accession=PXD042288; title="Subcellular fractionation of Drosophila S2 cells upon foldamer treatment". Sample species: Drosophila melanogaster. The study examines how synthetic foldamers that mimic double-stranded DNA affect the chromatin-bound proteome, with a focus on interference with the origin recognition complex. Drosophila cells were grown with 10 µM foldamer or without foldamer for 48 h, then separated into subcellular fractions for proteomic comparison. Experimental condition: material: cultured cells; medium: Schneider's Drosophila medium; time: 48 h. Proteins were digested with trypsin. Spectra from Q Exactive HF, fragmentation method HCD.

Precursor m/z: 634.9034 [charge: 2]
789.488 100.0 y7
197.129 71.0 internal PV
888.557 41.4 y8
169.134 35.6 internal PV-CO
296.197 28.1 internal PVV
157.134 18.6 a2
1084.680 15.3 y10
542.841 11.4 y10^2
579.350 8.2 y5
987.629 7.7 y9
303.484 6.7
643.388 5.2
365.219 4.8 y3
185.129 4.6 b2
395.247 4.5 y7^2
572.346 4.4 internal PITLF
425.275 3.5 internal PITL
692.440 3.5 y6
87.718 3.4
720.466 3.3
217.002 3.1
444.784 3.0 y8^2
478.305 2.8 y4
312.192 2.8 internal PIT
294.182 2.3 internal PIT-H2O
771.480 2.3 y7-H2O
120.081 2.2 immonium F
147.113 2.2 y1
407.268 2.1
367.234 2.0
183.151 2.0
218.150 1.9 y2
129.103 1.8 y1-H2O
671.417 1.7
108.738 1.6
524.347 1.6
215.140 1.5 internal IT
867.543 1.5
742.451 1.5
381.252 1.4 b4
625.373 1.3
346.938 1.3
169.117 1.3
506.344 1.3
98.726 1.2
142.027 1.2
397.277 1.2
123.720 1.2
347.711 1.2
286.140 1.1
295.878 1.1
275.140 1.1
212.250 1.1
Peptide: AIPVVPITLFAK [high, 99%]
Monoisotopic mass: 1267.7904 Da
Explained intensity: 88%
Bond coverage: 10 of 11
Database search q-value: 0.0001
Protein: Uroporphyrinogen decarboxylase (Urod, Q8MRV9)
Protein's organism: Drosophila melanogaster
Precursor neutral mass: 1267.792 Da
Residues whose order the peaks leave open: A1-I2